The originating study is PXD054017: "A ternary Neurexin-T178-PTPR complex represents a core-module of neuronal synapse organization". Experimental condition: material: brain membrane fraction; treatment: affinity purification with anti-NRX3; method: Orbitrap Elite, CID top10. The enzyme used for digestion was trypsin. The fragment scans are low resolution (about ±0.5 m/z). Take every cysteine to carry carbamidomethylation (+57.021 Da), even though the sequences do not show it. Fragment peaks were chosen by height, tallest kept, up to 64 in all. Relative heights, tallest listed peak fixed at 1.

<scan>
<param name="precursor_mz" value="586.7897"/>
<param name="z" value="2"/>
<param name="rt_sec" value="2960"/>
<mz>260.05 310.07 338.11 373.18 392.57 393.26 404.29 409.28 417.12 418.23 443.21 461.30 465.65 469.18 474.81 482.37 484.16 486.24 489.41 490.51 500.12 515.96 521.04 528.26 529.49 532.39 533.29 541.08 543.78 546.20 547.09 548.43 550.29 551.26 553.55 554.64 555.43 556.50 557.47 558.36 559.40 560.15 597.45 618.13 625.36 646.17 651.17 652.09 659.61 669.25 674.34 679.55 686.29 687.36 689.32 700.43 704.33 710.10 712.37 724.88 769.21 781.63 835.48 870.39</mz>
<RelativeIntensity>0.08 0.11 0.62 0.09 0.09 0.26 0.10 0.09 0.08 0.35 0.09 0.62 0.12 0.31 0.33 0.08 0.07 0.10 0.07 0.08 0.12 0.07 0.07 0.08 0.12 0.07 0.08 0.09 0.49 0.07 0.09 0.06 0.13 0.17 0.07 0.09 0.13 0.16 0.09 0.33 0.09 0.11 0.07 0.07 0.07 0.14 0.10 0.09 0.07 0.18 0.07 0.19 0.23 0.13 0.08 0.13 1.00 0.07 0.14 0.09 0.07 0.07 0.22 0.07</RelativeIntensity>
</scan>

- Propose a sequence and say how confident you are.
  1. (pyro)-QLLMQDGTQR	99%

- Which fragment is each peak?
  b3 at 338.11, y3 at 404.29, y7 2+ at 418.23, y4-H2O at 443.21, y4 at 461.30, b4 at 469.18, y8 2+ at 474.81, b5 at 597.45, y6-H2O at 686.29, y6-H2O isotope at 687.36, y6 at 704.33, b6 at 712.37, b7 at 769.21, y7 at 835.48, b8 at 870.39

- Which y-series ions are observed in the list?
  y3, y4, y6, y7 and y8.